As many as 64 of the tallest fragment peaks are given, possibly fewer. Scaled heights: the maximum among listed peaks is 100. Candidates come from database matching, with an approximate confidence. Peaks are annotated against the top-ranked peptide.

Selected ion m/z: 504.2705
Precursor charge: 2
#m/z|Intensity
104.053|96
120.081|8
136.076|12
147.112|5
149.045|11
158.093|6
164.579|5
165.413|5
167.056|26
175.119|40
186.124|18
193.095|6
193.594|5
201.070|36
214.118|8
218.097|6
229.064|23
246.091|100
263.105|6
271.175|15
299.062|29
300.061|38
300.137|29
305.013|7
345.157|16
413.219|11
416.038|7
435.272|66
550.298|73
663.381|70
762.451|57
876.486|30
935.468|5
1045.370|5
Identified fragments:
175.119 y1 +R
435.272 y3 +FL
550.298 y4 +D
663.381 y5 +I
762.451 y6 +V
876.486 y7 +N
246.091 b2 +MN
345.157 b3 +V
158.093 y1-17
271.175 y2-17
229.064 b2-17
218.097 a2
186.124 internal-NV-28
214.118 internal-NV
104.053 M immonium
120.081 F immonium
Sequence: MNVIDFLR
Estimated probability: 99%
Chemical formula: C45H74N12O12S | Monoisotopic mass: 1006.5270 Da | Error: -0.5 ppm | Intensity explained: 72% | Backbone bonds with an ion: 6 of 7 | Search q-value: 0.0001 | Protein's organism: Bacillus subtilis | Precursor neutral mass: 1006.526 Da

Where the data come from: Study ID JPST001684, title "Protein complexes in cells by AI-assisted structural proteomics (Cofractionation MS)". Species of origin: Bacillus subtilis subsp. subtilis str. 168. Peptides were produced with trypsin as the protease. What were the spectra measured on? Q Exactive.